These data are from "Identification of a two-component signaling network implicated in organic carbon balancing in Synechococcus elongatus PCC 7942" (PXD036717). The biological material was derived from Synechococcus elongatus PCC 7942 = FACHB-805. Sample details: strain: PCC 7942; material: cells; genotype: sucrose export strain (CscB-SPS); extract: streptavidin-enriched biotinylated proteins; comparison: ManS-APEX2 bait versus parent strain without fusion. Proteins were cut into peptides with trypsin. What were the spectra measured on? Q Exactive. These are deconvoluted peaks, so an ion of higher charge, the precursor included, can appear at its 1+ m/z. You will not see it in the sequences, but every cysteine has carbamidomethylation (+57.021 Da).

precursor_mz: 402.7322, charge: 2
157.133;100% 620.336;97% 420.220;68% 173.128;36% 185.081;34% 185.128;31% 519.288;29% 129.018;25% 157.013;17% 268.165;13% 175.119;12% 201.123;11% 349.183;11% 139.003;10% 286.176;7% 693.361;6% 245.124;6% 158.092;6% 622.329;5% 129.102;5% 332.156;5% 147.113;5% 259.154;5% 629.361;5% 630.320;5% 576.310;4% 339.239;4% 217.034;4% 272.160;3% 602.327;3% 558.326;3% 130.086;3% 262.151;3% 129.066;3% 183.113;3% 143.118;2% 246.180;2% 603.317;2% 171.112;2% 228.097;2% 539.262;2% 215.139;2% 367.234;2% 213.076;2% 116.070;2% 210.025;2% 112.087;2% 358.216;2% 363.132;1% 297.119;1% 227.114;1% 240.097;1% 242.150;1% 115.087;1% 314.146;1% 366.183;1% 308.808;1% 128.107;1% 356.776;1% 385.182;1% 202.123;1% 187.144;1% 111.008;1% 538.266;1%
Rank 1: AITVASSR
Conf.: very strong, 99%
Modified residues: none
Chemical formula: C33H61N11O12
Calculated monoisotopic mass: 803.4501 Da
Bond coverage: 6 of 7
Precursor neutral mass: 803.450 Da
Stretches of unproven order: A1-I2
Matched peaks:
imm(R-NH3): 112.087
internal-VA-CO: 143.118
a_2: 157.133
y_1-NH3: 158.092
internal-VA: 171.112
internal-TV-CO: 173.128
y_1: 175.119
internal-TV-H2O: 183.113
b_2: 185.128
internal-IT-CO: 187.144
internal-TV: 201.123
internal-IT: 215.139
y_2-NH3: 245.124
y_2: 262.151
b_3-H2O: 268.165
internal-TVA: 272.160
b_3: 286.176
y_3-NH3: 332.156
y_3: 349.183
b_4-H2O: 367.234
y_4: 420.220
y_5: 519.288
y_6-H2O: 602.327
y_6: 620.336